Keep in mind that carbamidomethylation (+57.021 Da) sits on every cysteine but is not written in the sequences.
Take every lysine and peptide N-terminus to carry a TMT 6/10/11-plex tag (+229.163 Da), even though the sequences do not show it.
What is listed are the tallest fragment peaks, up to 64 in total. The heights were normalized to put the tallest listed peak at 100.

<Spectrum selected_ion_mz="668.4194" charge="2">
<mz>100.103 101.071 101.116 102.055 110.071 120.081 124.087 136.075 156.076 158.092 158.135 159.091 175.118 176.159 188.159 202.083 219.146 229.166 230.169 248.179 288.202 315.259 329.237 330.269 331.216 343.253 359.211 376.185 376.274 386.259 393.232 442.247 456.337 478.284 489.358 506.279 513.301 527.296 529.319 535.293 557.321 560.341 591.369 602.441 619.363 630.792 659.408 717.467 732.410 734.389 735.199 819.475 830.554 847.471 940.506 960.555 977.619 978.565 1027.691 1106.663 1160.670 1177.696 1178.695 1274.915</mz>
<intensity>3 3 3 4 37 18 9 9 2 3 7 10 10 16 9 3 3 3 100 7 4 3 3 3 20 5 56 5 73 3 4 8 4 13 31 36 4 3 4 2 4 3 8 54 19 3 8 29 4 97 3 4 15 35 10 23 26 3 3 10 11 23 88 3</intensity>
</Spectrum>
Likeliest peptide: EFIDIIK (confidence 0.99)
PTMs: only the fixed ones
Mass error: +2.0 ppm
Bonds covered: 6 of 6
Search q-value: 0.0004
Species: Nematostella vectensis
Residues the ladder does not order: none
Fragment matches:
376.274	y1
489.358	y2
602.441	y3
717.467	y4
830.554	y5
977.619	y6
359.211	b1
506.279	b2
619.363	b3
734.389	b4
847.471	b5
960.555	b6
331.216	a1
478.284	a2
591.369	a3
819.475	a5
659.408	p-H2O^2
376.185	int. FID
102.055	immonium E
120.081	immonium F
230.169	cleaved tag

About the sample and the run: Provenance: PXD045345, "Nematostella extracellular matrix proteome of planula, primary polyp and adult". Organism: Nematostella vectensis. Recorded for this sample: material: decellularized mesoglea (extracellular matrix). Protein digestion was performed with trypsin. Mass spectrometer used: Q Exactive.